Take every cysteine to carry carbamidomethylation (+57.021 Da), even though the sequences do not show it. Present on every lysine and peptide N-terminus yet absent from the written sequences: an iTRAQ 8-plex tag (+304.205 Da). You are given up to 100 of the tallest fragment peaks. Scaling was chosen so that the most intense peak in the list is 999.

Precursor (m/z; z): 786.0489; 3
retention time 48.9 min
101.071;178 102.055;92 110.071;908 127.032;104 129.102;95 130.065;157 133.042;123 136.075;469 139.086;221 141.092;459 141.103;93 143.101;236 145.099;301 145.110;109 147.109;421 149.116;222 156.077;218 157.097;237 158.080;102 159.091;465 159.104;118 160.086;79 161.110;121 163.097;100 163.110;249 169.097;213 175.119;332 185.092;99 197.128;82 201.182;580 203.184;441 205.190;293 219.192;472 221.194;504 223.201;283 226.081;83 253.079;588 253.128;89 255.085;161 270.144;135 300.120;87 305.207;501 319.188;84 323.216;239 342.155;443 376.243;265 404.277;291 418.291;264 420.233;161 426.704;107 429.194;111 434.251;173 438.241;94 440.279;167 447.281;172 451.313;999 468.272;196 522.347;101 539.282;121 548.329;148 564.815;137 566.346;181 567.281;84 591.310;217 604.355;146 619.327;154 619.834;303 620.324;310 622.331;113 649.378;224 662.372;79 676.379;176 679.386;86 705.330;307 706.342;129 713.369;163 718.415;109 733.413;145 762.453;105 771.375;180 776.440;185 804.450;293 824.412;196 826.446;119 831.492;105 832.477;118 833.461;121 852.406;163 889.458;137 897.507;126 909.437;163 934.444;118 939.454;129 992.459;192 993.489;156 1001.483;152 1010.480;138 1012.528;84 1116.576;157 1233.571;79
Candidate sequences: {"GNDNFGTLGNQYGGTTLHW": "55%"}
Fragment matches:
* 101.071 = Imm-Q
* 110.071 = Imm-H
* 136.075 = Imm-Y
* 159.091 = Imm-W
* 342.155 = y2
* 591.310 = b3
* 771.375 = y7
* 852.406 = b5
* 909.437 = b6
* 934.444 = y8
* 992.459 = b7-H2O
* 1010.480 = b7
* 1233.571 = y11

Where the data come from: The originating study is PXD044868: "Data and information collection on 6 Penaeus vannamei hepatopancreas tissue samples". The sample was obtained from Penaeus vannamei. Sample details: material: hepatopancreas; treatment: white spot syndrome virus infection; time: 12 h post infection. enzyme=trypsin. Tandem mass spectra were obtained on Q Exactive HF.